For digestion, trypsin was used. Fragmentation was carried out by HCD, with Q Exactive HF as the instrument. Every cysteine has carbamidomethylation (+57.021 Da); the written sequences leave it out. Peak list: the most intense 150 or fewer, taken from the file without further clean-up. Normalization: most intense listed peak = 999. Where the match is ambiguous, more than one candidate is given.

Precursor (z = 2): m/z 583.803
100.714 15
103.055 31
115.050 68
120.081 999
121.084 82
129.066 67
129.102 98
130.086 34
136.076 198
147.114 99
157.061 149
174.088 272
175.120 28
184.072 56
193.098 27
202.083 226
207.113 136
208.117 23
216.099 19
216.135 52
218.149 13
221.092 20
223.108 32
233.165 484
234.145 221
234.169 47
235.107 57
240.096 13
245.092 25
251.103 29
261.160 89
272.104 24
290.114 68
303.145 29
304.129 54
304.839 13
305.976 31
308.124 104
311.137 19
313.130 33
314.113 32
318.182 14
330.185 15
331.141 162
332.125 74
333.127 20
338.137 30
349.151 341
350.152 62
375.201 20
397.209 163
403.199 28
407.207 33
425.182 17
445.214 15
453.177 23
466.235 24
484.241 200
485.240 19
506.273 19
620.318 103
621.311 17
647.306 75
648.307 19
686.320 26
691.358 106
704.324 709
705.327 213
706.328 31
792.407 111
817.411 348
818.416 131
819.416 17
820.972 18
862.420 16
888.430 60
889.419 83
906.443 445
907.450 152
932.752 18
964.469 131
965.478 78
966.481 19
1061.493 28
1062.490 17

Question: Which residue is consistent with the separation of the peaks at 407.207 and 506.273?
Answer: That is a gap of 99.066, so it matches valine (V) (residue mass 99.068).

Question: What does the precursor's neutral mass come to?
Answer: M = (m/z − 1.00728) × 2 = 1165.591 Da.

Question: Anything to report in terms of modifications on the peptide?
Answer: No reportable modification.

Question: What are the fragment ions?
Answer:
175.12	y1 +R
407.21	y3 +TM
506.27	y4 +V
620.32	y5 +N
691.36	y6 +A
792.41	y7 +T
906.44	y8 +N
261.16	b2 +FI
375.20	b3 +N
888.43	y8-H2O
889.42	y8-NH3
445.21	y8-NH3++
233.17	a2
120.08	imm(F)
121.08	imm(F) isotope
234.17	a2 isotope
907.45	y8 isotope

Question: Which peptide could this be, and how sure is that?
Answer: FINTANVTMR
Posterior probability: 99%
Alternative assignments: none found
Another precursor seems to contribute: NSFIGYSYSK, 2+, precursor 583.28. Ions: y1 147.11, b2 202.08, y2 234.15, b3 349.15, y3 397.21, y4 484.24, y5 647.31, y6 704.32, y7 817.41